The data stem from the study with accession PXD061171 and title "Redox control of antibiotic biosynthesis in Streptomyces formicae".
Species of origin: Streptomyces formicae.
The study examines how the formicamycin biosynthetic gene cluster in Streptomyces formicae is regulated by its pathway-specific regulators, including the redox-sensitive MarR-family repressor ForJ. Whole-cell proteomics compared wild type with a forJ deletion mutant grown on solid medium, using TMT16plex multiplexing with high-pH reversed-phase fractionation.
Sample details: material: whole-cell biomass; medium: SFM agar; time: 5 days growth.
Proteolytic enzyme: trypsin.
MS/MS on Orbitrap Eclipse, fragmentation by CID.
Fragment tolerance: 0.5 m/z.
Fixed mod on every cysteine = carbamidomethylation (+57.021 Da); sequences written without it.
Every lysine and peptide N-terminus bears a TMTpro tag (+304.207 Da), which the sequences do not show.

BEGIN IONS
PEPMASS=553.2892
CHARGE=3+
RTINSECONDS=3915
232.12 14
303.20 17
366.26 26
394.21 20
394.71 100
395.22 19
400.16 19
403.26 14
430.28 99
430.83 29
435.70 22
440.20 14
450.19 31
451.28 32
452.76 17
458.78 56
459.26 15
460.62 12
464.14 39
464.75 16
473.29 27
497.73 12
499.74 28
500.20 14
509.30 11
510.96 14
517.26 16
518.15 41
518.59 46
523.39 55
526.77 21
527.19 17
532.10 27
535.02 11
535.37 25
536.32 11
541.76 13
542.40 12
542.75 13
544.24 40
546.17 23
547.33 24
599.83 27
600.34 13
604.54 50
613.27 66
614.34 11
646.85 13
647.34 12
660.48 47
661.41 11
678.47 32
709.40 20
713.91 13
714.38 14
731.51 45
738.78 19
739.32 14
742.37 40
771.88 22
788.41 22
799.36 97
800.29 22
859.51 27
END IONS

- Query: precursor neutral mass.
  The calculation (m/z − 1.00728) × 3 returns 1656.846 Da.

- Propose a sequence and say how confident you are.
  ELLAGAGEYM[Oxidation]AGR 99%

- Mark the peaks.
  430.28 → b6++
799.36 → y7
613.27 → y5
458.78 → b7++
523.39 → b8++
660.48 → b3
731.51 → b4
742.37 → y6 or b12++
464.14 → y9++
678.47 → b10++
450.19 → y4
499.74 → y10++
859.51 → b6
547.33 → b2
800.29 → y7 13C
435.70 → y8++
788.41 → b5
400.16 → y7++
303.20 → y3
232.12 → y2
713.91 → b11++
614.34 → y5 13C
661.41 → b3 13C

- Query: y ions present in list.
  y2, y3, y4, y5, y7, y8, y9 and y10.

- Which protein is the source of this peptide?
  Phosphoenolpyruvate-protein phosphotransferase (KY5_1120, A0A291Q3P3), residues 111 to 123.